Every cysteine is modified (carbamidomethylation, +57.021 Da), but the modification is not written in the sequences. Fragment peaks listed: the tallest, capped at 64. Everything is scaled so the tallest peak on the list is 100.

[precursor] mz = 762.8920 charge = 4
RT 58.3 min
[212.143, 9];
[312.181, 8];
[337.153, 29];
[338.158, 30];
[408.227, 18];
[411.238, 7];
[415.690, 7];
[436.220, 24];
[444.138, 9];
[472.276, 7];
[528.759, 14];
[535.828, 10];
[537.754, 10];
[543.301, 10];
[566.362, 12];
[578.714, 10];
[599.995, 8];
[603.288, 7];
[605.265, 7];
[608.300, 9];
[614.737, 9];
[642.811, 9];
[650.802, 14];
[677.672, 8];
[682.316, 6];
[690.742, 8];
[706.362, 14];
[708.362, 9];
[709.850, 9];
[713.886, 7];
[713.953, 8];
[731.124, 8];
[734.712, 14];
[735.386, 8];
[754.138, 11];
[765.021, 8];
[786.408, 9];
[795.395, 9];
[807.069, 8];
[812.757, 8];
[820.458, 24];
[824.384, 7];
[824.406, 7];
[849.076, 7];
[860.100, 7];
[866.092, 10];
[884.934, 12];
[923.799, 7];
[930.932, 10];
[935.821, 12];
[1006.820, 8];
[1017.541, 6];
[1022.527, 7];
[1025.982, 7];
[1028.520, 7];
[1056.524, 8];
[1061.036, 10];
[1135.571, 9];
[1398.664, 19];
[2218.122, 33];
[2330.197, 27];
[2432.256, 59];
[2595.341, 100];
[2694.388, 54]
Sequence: EPQVYTLPPSREEMTKN(+0.98)QVSLTCLVK
Assignment confidence: 25%
Close rivals: EPQVYTLPPSREEMTKNQ(+0.98)VSLTCLVK 10%; other 65%
Localization is not certain.
Neutral mass: 3047.539 Da
Peak assignments under the best match: b3-H2O at 337.153 | b4-H2O at 436.220 | y24++++ at 706.362 | y7 at 820.458 | y18++ at 1061.036 | y19 at 2218.122 | y21 at 2432.256 | y22 at 2595.341 | y23 at 2694.388

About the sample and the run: Protein cleavage by trypsin. Measurements were performed with Q Exactive as the instrument.